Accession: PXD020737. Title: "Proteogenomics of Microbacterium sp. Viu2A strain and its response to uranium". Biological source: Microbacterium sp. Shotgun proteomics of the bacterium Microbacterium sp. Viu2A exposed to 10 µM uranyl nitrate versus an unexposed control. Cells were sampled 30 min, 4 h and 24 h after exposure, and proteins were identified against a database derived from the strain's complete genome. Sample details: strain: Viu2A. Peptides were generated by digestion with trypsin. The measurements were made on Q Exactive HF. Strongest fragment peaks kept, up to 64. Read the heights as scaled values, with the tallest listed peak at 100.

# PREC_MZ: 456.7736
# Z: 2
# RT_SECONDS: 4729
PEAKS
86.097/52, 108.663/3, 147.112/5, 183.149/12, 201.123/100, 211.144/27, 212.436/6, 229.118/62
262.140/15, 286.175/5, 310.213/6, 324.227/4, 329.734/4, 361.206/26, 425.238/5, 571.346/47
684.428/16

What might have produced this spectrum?
DLLPIVDK
Match probability: 99%

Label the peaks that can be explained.
147.112 (y1) | 262.140 (y2) | 361.206 (y3) | 571.346 (y5) | 286.175 (y5++) | 684.428 (y6) | 229.118 (b2) | 201.123 (a2) | 183.149 (int LP-CO) | 211.144 (int LP) | 310.213 (int PIV) | 324.227 (int LLP) | 425.238 (int PIVD) | 86.097 (immonium L/I)

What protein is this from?
Chaperonin GroEL (groL1, A0A4Y3QIR6, Microbacterium testaceum), residues 230 to 237 (shared; other genes: 4).

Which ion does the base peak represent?
m/z 201.123 is identified as a2, representing the first 2 residues (DL), charge 1+, minus CO.

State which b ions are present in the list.
b2.